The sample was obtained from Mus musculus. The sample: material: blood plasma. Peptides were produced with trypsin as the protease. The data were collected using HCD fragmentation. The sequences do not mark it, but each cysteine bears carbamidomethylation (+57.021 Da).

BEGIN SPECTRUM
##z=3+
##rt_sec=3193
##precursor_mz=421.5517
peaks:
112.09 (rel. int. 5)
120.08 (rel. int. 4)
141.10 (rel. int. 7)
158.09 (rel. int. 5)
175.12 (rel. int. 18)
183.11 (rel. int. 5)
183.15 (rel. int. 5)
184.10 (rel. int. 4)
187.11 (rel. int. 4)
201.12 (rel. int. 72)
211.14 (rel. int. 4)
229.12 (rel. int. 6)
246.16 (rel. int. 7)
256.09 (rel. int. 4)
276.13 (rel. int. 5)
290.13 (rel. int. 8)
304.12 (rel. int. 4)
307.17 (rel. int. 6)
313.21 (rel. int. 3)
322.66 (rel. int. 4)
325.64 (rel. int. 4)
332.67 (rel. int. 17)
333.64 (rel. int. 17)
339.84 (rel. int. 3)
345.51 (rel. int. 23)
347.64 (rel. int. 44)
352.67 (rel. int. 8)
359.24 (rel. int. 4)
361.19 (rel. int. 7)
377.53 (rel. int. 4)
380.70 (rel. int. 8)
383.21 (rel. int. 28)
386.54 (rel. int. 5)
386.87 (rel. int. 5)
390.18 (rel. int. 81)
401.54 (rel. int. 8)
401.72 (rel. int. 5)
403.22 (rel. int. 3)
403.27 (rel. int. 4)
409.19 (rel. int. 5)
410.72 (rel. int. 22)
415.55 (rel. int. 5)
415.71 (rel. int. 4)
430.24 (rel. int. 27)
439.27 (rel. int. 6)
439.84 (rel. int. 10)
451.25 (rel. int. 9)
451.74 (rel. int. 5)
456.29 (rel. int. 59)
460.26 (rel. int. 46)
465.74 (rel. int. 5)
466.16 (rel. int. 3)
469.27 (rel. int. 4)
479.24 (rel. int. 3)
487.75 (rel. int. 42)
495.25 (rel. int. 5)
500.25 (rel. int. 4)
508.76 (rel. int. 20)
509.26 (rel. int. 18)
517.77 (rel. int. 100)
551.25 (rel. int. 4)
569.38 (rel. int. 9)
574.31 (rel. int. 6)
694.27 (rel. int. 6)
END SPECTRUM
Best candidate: none found
Observed mass: 1261.633 Da